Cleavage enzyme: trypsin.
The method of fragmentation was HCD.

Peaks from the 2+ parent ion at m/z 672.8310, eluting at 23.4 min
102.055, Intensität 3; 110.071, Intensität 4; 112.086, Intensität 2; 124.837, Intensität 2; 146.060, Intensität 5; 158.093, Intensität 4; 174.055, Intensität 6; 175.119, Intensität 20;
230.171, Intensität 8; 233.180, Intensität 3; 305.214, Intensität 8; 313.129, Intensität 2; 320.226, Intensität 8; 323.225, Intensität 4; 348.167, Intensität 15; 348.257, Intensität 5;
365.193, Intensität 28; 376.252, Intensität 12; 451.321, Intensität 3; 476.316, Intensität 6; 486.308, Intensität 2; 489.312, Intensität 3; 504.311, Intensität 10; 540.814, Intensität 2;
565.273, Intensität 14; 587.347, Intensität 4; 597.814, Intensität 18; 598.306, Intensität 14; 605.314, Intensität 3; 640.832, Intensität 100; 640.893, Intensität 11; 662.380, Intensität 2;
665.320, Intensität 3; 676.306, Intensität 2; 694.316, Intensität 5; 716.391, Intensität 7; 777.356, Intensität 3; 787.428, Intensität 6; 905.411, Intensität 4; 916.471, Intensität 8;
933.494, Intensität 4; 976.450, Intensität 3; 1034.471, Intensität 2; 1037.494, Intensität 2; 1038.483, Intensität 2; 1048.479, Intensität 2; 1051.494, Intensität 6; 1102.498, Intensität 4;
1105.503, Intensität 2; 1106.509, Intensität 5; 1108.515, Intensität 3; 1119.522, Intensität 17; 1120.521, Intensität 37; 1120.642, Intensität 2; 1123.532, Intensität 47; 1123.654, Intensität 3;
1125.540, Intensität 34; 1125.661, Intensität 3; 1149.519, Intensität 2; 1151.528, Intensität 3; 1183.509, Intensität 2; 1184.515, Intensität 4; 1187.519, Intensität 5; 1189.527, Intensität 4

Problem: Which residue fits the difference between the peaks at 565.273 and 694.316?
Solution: That is a gap of 129.043, so it matches glutamate (E) (residue mass 129.043).

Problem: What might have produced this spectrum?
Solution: (tmtpro)-AQM(ox)EAEW(kyn)R
Assignment confidence: probable

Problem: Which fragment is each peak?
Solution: 102.055 [immonium E], 112.086 [immonium R-NH3], 158.093 [y1-NH3], 175.119 [y1], 305.214 [whole tag], 348.167 [y2-NH3], 348.257 [a1], 365.193 [y2], 376.252 [b1], 476.316 [a2], 504.311 [b2], 565.273 [y4], 587.347 [b3-CH4SO], 640.832 [precursor-CH4SO++], 676.306 [y5-H2O], 694.316 [y5], 716.391 [b4-CH4SO], 777.356 [y6-CH4SO], 787.428 [b5-CH4SO], 905.411 [y7-CH4SO], 916.471 [b6-CH4SO]

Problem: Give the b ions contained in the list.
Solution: b1 and b2.

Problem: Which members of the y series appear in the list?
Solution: y1, y2, y4 and y5.

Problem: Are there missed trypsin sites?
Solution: No site was missed.

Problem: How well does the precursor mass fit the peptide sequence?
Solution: Referenced to the computed m/z of 672.8305, the error is +0.7 ppm.